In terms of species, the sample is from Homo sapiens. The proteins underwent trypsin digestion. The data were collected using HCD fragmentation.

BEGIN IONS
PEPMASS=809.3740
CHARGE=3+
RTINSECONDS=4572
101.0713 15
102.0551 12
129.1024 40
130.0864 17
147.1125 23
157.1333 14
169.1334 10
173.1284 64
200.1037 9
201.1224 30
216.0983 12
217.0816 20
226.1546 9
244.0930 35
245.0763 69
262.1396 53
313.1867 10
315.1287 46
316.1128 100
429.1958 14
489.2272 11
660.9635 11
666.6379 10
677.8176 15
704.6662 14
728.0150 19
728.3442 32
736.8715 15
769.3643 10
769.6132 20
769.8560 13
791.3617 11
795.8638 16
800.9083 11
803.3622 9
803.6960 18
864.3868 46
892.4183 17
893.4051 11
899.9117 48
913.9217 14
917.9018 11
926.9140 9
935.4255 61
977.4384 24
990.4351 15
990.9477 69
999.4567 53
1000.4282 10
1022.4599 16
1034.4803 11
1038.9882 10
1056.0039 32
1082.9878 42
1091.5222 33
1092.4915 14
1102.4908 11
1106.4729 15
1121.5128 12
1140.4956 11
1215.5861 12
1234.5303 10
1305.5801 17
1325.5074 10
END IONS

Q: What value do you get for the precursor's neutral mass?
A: 2425.100 Da, calculated as (m/z − 1.00728) × 3.

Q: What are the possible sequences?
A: N[Deamidated]EAIQAAHDAVAQEGQC[Carbamidomethyl]RVDDK
Probability correct: 0.98

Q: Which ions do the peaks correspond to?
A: 316.1128 -> b3, 990.9477 -> y18-NH3++, 245.0763 -> b2, 935.4255 -> y17++, 262.1396 -> y2, 999.4567 -> y18++, 899.9117 -> y16++, 315.1287 -> int QEG, 864.3868 -> y15++, 1082.9878 -> b20++, 129.1024 -> y1-H2O, 1091.5222 -> y20++, 1056.0039 -> y19++, 728.3442 -> y20+++ 13C, 977.4384 -> y8, 147.1125 -> y1, 217.0816 -> a2, 728.0150 -> y20+++, 803.6960 -> parent-NH3+++, 1305.5801 -> y11, 130.0864 -> y1-NH3, 795.8638 -> y14++, 1022.4599 -> b10, 101.0713 -> Imm-Q, 990.4351 -> y18-H2O++, 1106.4729 -> y9, 429.1958 -> b4, 1121.5128 -> b11, 102.0551 -> Imm-E, 489.2272 -> y8++, 1140.4956 -> b21++, 1234.5303 -> y10, 313.1867 -> int AIQ, 803.3622 -> parent-H2O+++, 200.1037 -> int QA, 926.9140 -> y17-NH3++